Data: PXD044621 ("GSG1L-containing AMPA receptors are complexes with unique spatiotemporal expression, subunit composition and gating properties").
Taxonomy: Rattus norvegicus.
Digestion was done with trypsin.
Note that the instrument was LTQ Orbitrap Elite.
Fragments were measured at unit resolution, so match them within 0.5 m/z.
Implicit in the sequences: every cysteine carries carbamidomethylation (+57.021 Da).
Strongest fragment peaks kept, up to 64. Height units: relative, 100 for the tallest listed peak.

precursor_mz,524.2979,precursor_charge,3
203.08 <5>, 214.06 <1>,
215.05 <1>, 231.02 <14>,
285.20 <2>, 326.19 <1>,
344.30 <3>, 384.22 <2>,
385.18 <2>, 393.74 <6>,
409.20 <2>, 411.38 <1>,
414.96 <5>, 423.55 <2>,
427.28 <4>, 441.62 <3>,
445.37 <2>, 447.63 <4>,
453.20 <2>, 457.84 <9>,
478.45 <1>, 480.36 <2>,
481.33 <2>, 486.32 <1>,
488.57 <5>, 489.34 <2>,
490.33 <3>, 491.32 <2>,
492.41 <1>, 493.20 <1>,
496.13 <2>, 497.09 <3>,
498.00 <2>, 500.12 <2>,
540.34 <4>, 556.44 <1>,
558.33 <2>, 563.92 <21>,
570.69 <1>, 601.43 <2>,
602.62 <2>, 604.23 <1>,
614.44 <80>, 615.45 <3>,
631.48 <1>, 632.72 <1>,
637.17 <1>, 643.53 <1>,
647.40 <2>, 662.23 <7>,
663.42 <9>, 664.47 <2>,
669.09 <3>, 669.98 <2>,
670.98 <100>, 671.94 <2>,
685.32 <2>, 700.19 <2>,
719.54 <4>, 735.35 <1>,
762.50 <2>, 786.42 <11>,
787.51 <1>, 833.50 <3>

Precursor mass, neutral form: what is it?
Result 1569.872 Da; calc: (m/z − 1.00728) × 3.

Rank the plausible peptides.
TEITIVKPQESGLR
Est. probability: 99%

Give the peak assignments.
a2: 203.08
b2: 231.02
b3: 344.30
b4-H2O: 427.28
b4: 445.37
y8²⁺: 457.84
b5-H2O: 540.34
y10²⁺: 563.92
y11²⁺: 614.44
y12²⁺: 670.98
y7: 786.42
y7 isotope: 787.51